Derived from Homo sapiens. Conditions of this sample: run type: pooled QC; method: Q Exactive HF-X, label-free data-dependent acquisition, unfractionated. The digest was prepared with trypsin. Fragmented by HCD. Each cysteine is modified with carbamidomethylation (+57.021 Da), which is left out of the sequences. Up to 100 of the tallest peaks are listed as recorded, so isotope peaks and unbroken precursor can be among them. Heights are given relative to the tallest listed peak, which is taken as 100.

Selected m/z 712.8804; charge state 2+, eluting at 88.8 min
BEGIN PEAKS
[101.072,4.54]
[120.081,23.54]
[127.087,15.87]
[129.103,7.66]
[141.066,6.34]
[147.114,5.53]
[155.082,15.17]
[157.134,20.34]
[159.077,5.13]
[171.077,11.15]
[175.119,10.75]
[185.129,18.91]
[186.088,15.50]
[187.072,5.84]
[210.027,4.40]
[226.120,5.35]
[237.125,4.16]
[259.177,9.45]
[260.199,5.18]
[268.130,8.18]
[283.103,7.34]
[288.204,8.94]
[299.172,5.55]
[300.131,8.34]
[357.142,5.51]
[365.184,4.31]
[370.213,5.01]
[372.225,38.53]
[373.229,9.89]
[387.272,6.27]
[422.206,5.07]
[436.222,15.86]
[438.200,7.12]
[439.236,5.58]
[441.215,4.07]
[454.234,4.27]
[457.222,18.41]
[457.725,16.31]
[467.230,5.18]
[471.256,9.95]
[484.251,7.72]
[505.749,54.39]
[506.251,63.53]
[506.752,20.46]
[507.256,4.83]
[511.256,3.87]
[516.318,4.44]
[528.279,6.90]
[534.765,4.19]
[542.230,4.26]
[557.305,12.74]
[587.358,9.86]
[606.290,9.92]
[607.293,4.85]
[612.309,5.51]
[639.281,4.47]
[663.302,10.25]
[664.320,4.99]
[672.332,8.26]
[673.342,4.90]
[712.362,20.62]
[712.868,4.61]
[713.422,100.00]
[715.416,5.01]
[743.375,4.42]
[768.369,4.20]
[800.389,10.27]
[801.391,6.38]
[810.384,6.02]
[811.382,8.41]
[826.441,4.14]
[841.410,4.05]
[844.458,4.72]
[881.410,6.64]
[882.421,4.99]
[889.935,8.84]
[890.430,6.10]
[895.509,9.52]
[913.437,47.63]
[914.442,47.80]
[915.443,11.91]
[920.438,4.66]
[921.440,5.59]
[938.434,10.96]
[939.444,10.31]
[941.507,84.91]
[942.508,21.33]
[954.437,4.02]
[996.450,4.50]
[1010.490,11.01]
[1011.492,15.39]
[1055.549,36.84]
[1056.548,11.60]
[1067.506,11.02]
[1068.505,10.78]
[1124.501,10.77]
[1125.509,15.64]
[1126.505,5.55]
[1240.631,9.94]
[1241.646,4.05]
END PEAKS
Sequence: ALGQNPT(fo)QAEVLR
Certainty: highly likely, 90%
Not ruled out: none close
Calculated monoisotopic mass: 1423.7419 Da
Cleavages seen: 10 of 12
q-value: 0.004
Protein match: Myosin light chain 3 (MYL3, P08590)
Location: 82-94
Protein's organism: Homo sapiens
Annotated peaks: 101.07 = immonium Q | 157.13 = a2 | 175.12 = y1 | 185.13 = b2 | 288.20 = y2 | 299.17 = internal-LGQ | 300.13 = internal-GQN | 370.21 = b4 | 387.27 = y3 | 467.23 = b5-17 | 471.26 = y8^2+ | 484.25 = b5 | 516.32 = y4 | 528.28 = y9^2+ | 587.36 = y5 | 612.31 = y11-17^2+ | 715.42 = y6 | 826.44 = y7-18 | 844.46 = y7 | 941.51 = y8 | 942.51 = y8 isotope | 1055.55 = y9 | 1056.55 = y9 isotope | 1240.63 = y11